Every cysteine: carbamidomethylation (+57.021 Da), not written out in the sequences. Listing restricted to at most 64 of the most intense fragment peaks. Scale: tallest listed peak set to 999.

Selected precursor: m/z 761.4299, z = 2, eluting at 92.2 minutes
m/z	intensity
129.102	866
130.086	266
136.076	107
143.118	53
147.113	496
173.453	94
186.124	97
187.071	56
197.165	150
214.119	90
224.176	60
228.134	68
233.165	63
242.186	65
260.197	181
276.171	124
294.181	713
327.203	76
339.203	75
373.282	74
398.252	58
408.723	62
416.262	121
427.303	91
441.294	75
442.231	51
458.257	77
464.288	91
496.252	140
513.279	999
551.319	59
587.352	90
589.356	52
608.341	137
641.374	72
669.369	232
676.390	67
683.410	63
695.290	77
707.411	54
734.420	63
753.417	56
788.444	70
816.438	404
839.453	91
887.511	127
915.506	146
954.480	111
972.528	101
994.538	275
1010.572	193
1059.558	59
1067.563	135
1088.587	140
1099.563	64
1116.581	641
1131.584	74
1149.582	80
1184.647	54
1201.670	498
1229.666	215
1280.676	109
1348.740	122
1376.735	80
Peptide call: KINVLDYSSEILK (prob. 99%)
PTMs: none; Chemical formula: C69H116N16O22; Precursor mass error: +0.2 ppm; Intensity explained: 30%; Backbone bonds with an ion: 9 of 12; Protein match: Flavin reductase like domain-containing protein (HMPREF0397_0012, D5R9X7); Protein's organism: Fusobacterium nucleatum; Observed mass: 1520.845 Da
Annotation:
129.102	866	y1-H2O
130.086	266	y1-NH3
136.076	107	imm(Y)
143.118	53	?
147.113	496	y1
173.453	94	?
186.124	97	?
187.071	56	?
197.165	150	?
214.119	90	?
224.176	60	b2-H2O
228.134	68	?
233.165	63	?
242.186	65	b2
260.197	181	y2
276.171	124	?
294.181	713	?
327.203	76	int(INV)
339.203	75	b3-NH3
373.282	74	y3
398.252	58	?
408.723	62	?
416.262	121	?
427.303	91	?
441.294	75	?
442.231	51	int(NVLD)
458.257	77	?
464.288	91	?
496.252	140	?
513.279	999	?
551.319	59	?
587.352	90	?
589.356	52	y5
608.341	137	?
641.374	72	?
669.369	232	?
676.390	67	y6
683.410	63	b6
695.290	77	?
707.411	54	?
734.420	63	?
753.417	56	?
788.444	70	?
816.438	404	?
839.453	91	y7
887.511	127	?
915.506	146	?
954.480	111	y8
972.528	101	?
994.538	275	?
1010.572	193	?
1059.558	59	?
1067.563	135	y9
1088.587	140	?
1099.563	64	?
1116.581	641	?
1131.584	74	?
1149.582	80	b10
1184.647	54	?
1201.670	498	?
1229.666	215	?
1280.676	109	y11
1348.740	122	?
1376.735	80	y12-NH3
Likely interfering peptide: RLGADGVFVGSGIFK [z=2] - 294.18 = y2; 398.25 = b4; 464.29 = y4; 513.28 = b5; 551.32 = y5; 608.34 = y6; 669.37 = b7; 707.41 = y7; 816.44 = b8; 915.51 = b9; 972.53 = b10; 1010.57 = y10; 1059.56 = b11; 1116.58 = b12; 1229.67 = b13

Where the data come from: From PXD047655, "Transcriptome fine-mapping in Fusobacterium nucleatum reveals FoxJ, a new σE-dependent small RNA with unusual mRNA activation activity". Species of origin: Fusobacterium nucleatum subsp. nucleatum ATCC 23726. Gel band excision with in-gel trypsin digestion, or reduction/alkylation, acetone precipitation, Lys-C/trypsin digestion of total protein; nanoLC-MS/MS on Orbitrap Fusion ETD with EASY-nLC 1000; MaxQuant label-free quantification. Sample details: strain: ATCC 23726; material: cells; genome: NZ_CP028109.1. Digested with trypsin. Recorded with HCD fragmentation (instrument: Orbitrap Fusion).